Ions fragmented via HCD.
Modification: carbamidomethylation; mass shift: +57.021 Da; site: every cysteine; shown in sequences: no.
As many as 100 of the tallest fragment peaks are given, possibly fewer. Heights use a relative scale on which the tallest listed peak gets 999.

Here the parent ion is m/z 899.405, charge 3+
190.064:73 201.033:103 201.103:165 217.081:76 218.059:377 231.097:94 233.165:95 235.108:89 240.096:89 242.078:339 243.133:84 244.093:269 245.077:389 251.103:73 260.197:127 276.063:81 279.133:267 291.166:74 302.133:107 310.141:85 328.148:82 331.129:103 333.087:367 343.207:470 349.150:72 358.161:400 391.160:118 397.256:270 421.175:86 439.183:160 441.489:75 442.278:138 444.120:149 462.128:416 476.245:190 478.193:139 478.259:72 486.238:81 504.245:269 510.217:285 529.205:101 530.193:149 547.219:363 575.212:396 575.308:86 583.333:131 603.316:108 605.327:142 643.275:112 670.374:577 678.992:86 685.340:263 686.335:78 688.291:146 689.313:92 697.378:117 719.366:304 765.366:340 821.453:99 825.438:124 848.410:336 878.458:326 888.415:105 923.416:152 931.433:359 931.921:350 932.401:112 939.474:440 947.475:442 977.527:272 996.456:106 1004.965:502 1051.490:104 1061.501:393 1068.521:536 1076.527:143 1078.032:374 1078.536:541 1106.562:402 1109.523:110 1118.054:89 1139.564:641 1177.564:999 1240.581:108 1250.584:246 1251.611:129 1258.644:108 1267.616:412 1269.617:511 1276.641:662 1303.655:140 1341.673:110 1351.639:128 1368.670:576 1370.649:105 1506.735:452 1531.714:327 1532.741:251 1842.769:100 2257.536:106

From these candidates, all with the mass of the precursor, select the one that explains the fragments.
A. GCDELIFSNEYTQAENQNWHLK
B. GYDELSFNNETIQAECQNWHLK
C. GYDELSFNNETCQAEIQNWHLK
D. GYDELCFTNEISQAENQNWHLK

A, peptide GCDELIFSNEYTQAENQNWHLK.

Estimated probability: 99%
Fragment matches: a2 = 190.064, b2 = 218.059, y2 = 260.197, b3 = 333.087, internal-FSN = 349.150, internal-DEL = 358.161, y3 = 397.256, b4-H2O = 444.120, b4 = 462.128, internal-FSNE = 478.193, a5 = 547.219, b5 = 575.212, y4 = 583.333, b6 = 688.291, y5 = 697.378, y6 = 825.438, y15++ = 931.433, y7 = 939.474, y16-NH3++ = 996.456, y16++ = 1004.965, y8-NH3 = 1051.490, y17++ = 1061.501, y8 = 1068.521, y18-NH3++ = 1109.523, y18++ = 1118.054, y9 = 1139.564, y10-NH3 = 1250.584, y10 = 1267.616, y11-NH3 = 1351.639, y11 = 1368.670, y12 = 1531.714